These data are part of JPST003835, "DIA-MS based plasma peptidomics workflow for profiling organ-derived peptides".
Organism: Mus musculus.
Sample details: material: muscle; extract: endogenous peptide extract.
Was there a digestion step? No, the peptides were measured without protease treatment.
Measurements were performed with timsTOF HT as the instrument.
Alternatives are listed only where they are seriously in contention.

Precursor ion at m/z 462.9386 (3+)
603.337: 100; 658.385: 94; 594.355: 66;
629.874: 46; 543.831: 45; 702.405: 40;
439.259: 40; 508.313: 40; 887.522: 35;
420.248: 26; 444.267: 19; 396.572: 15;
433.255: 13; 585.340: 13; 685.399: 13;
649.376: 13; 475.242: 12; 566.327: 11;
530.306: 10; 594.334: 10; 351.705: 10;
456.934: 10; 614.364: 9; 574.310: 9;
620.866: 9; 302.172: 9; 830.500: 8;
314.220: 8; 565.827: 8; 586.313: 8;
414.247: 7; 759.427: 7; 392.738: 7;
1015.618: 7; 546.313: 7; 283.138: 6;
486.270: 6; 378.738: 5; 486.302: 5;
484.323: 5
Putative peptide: AGATAKGKVGGRWK
P(correct): 99%
PTMs: none | Error: +3.5 ppm | Intensity explained: 84% | Cleavages seen: 10 of 13 | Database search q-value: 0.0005 | Neutral mass: 1385.794 Da | Residues whose order the peaks leave open: G11-K14
Peak annotations: 283.138 -> b4-H2O | 302.172 -> y5 2+ | 314.220 -> int. KGK | 351.705 -> y6 2+ | 392.738 -> b9 2+ | 396.572 -> y11 3+ | 420.248 -> y12 3+ | 439.259 -> y13 3+ | 444.267 -> y8 2+ | 456.934 -> parent-H2O 3+ | 508.313 -> y9 2+ | 543.831 -> y10 2+ | 546.313 -> y4 | 586.313 -> y5-NH3 | 594.355 -> y11 2+ | 603.337 -> y5 | 620.866 -> y12-H2O 2+ | 629.874 -> y12 2+ | 649.376 -> y13-H2O 2+ | 658.385 -> y13 2+ | 685.399 -> b8 | 702.405 -> y6 | 830.500 -> y7 | 887.522 -> y8 | 1015.618 -> y9